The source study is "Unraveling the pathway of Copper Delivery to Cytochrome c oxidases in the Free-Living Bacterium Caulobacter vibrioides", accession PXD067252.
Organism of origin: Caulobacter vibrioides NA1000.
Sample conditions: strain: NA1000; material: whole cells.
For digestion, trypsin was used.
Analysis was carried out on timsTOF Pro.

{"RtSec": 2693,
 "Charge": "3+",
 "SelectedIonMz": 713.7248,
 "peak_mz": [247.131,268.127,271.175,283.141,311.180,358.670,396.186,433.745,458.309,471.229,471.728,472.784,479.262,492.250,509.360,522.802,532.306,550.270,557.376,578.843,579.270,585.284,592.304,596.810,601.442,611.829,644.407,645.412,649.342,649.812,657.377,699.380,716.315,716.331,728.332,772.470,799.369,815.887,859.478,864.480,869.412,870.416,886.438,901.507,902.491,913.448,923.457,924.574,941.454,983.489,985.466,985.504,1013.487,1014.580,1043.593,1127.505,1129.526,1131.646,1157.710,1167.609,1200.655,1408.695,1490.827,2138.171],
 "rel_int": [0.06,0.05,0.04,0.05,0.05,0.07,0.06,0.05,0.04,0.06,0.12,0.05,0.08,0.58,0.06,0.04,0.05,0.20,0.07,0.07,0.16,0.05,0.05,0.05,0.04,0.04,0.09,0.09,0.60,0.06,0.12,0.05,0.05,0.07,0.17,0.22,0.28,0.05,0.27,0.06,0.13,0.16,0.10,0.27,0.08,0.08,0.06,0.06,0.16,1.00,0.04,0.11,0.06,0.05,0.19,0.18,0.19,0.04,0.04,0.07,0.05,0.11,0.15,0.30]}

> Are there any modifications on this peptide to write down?
No modifications to list.

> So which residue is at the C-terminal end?
Arginine [R].

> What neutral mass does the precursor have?
In daltons, 2138.153, from (m/z − 1.00728) × 3.

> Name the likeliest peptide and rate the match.
GNIQHVPLIALPGLHWMSR 99%

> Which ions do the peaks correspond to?
y8 at 983.489, b6 at 649.342, y8^2 at 492.250, b8 at 859.478, b5 at 550.270, b10 at 1043.593, y4 at 579.270, y13 at 1490.827, y7-NH3 at 869.412, y7 at 886.438, y5 at 716.331, y10 at 1167.609, y5^2 at 358.670, b11^2 at 578.843, b4-NH3 at 396.186, b3-NH3 at 268.127
Further peaks fit a co-eluting peptide: MRPDVEAAAADIEQSVGLLR/3 at m/z 714.37, with y4 at 458.309, y5 at 557.376, y6 at 644.407, y7 at 772.470, b8 at 870.416, y8 at 901.507, b9 at 941.454, y11 at 1200.655